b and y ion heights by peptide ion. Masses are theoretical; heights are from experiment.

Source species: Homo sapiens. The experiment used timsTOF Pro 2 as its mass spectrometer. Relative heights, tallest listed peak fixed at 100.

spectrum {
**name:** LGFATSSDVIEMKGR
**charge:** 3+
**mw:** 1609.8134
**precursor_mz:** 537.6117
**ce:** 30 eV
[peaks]
    232.14  16 "y2"
    318.18  12 "b3"
    360.24  96 "y3"
    389.22  49 "b4"
    474.25  36 "y8(2+)"
    491.28  49 "y4"
    561.28  28 "y10(2+)"
    611.81  54 "y11(2+)"
    620.32  64 "y5"
    647.33  98 "y12(2+)"
    720.86  67 "y13(2+)"
    733.40  100 "y6"
    832.47  13 "y7"
    947.50  12 "y8"
    1034.53  39 "y9"
    1121.56  27 "y10"
    1222.61  13 "y11"
}

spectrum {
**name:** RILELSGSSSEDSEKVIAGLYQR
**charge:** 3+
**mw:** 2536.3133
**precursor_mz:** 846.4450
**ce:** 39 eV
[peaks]
    270.19  23 "b2"
    383.28  66 "b3"
    466.24  25 "y3"
    512.32  50 "b4"
    524.32  72 "y9(2+)"
    579.32  47 "y4"
    625.40  34 "b5"
    632.36  39 "y11(2+)"
    636.35  48 "y5"
    637.81  20 "b12(2+)"
    681.33  87 "b13(2+)"
    689.87  100 "y12(2+)"
    707.38  55 "y6"
    712.44  73 "b6"
    797.91  35 "y14(2+)"
    809.90  35 "b15(2+)"
    820.47  42 "y7"
    841.42  53 "y15(2+)"
    856.49  22 "b8"
    859.43  28 "b16(2+)"
    915.98  59 "b17(2+)"
    919.54  70 "y8"
    951.49  25 "b18(2+)"
    1030.55  24 "b10"
    1047.63  31 "y9"
    1176.67  24 "y10"
    1182.11  10 "b22(2+)"
    1191.11  58 "y22(2+)"
    1274.62  25 "b12"
    1361.65  22 "b13"
    1378.73  12 "y12"
    1490.70  57 "b14"
    1618.79  27 "b15"
}

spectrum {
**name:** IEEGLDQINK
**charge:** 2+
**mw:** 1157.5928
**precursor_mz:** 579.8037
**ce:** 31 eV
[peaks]
    243.13  80 "b2"
    261.16  39 "y2"
    372.18  50 "b3"
    374.24  48 "y3"
    429.20  19 "b4"
    502.30  91 "y4"
    617.33  51 "y5"
    657.31  38 "b6"
    730.41  39 "y6"
    785.37  37 "b7"
    787.43  100 "y7"
    898.45  38 "b8"
    916.47  53 "y8"
    1045.52  9 "y9"
}

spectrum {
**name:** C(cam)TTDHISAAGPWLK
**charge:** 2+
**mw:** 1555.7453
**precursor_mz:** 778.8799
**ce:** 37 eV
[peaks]
    363.13  72 "b3"
    446.28  21 "y3"
    478.16  67 "b4"
    543.33  98 "y4"
    600.35  74 "y5"
    615.22  89 "b5"
    671.39  77 "y6"
    728.30  98 "b6"
    742.42  42 "y7"
    815.34  19 "b7"
    829.46  35 "y8"
    886.37  39 "b8"
    942.54  65 "y9"
    957.41  68 "b9"
    1014.43  25 "b10"
    1079.60  25 "y10"
    1194.63  95 "y11"
    1295.67  100 "y12"
    1297.56  56 "b12"
}

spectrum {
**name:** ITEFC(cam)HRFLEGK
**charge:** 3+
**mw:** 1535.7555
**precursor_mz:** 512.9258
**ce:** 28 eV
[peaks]
    443.75  38 "y7(2+)"
    446.26  50 "y4"
    523.76  58 "y8(2+)"
    546.26  100 "b8(2+)"
    593.33  22 "y5"
    597.30  39 "y9(2+)"
    661.82  74 "y10(2+)"
    667.32  69 "b10(2+)"
    712.34  50 "y11(2+)"
    749.43  31 "y6"
    886.49  10 "y7"
    1046.52  44 "y8"
    1091.51  21 "b8"
    1193.59  19 "y9"
}

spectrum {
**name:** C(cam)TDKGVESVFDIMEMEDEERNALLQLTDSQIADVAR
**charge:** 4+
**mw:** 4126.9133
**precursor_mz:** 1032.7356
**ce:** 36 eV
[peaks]
    246.16  46 "y2"
    345.22  29 "y3"
    460.25  100 "y4"
    531.29  69 "y5"
    538.27  46 "y10(2+)"
    594.81  57 "y11(2+)"
    619.77  66 "b11(2+)"
    644.37  64 "y6"
    658.84  40 "y12(2+)"
    676.31  12 "b12(2+)"
    715.39  22 "y13(2+)"
    741.83  26 "b13(2+)"
    771.93  12 "y14(2+)"
    772.43  64 "y7"
    806.36  29 "b14(2+)"
    859.46  56 "y8"
    864.47  31 "y16(2+)"
    877.37  24 "b8"
    936.40  38 "b16(2+)"
    974.49  51 "y9"
    976.44  12 "b9"
    1058.43  56 "b18(2+)"
    1075.54  56 "y10"
    1122.95  47 "b19(2+)"
    1188.62  16 "y11"
    1201.00  48 "b20(2+)"
    1293.54  13 "b22(2+)"
    1316.68  53 "y12"
    1323.64  28 "y23(2+)"
    1350.09  75 "b23(2+)"
    1351.62  29 "b12"
    1389.16  13 "y24(2+)"
    1406.63  25 "b24(2+)"
    1429.76  24 "y13"
    1470.66  49 "b25(2+)"
    1527.20  28 "b26(2+)"
    1611.70  11 "b14"
    1635.24  51 "b28(2+)"
}

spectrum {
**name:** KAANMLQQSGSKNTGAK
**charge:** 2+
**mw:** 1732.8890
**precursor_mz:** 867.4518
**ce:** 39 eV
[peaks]
    376.22  100 "y4"
    490.26  20 "y5"
    757.40  95 "b7"
    849.44  20 "y9"
    1116.55  98 "b11"
}

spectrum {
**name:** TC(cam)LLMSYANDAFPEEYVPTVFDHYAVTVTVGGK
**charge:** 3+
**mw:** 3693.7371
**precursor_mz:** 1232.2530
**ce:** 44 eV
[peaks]
    262.09  38 "b2"
    360.22  18 "y4"
    375.17  100 "b3"
    461.27  98 "y5"
    488.25  92 "b4"
    566.31  53 "y11(2+)"
    619.29  18 "b5"
    706.33  17 "b6"
    760.46  62 "y8"
    845.94  78 "y16(2+)"
    869.39  40 "b7"
    940.43  100 "b8"
    977.01  17 "y18(2+)"
    1154.58  17 "y21(2+)"
    1169.50  40 "b10"
    1228.11  17 "y22(2+)"
    1240.53  35 "b11"
    1263.63  17 "y23(2+)"
    1387.60  45 "b12"
    1413.68  53 "y26(2+)"
    1495.22  48 "y27(2+)"
    1538.73  57 "y28(2+)"
    1604.25  22 "y29(2+)"
    1660.79  22 "y30(2+)"
}

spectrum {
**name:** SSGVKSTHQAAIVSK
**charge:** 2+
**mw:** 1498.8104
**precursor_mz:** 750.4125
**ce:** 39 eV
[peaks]
    232.09  100 "b3"
    331.16  94 "b4"
    333.21  30 "y3"
    446.30  65 "y4"
    459.26  49 "b5"
    517.33  45 "y5"
    546.29  61 "b6"
    588.37  19 "y6"
    716.43  60 "y7"
    853.49  76 "y8"
    912.45  27 "b9"
    954.54  16 "y9"
    1041.57  56 "y10"
    1054.53  12 "b11"
    1167.61  56 "b12"
    1169.66  26 "y11"
    1266.68  31 "b13"
}